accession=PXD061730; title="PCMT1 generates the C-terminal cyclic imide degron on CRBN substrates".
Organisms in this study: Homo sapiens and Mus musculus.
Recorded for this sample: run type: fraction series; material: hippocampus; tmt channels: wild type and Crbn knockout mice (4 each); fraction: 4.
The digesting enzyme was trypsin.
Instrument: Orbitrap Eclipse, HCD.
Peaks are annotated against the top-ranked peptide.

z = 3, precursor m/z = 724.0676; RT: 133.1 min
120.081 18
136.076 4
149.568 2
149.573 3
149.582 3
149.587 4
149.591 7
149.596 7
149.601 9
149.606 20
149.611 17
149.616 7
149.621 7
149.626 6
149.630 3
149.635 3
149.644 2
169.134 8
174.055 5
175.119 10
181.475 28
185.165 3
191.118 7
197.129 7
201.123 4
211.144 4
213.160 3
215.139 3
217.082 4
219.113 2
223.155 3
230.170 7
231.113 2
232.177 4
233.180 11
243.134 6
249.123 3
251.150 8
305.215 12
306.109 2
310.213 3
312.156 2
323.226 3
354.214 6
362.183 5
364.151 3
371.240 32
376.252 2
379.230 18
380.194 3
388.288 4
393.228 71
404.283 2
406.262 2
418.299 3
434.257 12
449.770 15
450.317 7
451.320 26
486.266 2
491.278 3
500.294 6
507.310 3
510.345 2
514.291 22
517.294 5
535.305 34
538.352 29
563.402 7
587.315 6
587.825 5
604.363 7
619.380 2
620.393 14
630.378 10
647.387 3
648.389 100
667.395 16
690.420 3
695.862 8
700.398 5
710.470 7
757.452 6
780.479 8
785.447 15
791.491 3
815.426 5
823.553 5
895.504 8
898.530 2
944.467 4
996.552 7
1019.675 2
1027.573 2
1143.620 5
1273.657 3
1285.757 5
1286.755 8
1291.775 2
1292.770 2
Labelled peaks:
y1: 451.320
y2: 538.352
y3: 667.395
y4: 780.479
y5: 895.504
y6: 996.552
y7: 1143.620
b1: 434.257
b2: 535.305
b3: 648.389
b4: 785.447
b4^2: 393.228
b5: 898.530
b5^2: 449.770
b6: 1027.573
b6^2: 514.291
b7^2: 587.825
b9^2: 695.862
b2-H2O: 517.294
b3-H2O: 630.378
a1: 406.262
a2: 507.310
a3: 620.393
a4: 757.452
internal-TL-H2O: 197.129
internal-TL: 215.139
internal-TD: 217.082
internal-LH-CO: 223.155
internal-FT-H2O: 231.113
internal-LE: 243.134
internal-FT: 249.123
internal-LH: 251.150
internal-HLE-H2O: 362.183
internal-FTD: 364.151
internal-HLE: 380.194
F immonium: 120.081
whole tag: 305.215
Candidates:
1) (tmtpro)-ETLHLEFTDLESK(tmtpro) (high)
Elemental formula: C85[13C]14H158N18[15N]4O31
Calculated monoisotopic mass: 2169.1814 Da
Share of listed intensity explained: 57%
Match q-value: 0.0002
Precursor neutral mass: 2169.181 Da
Order not shown by the fragments: none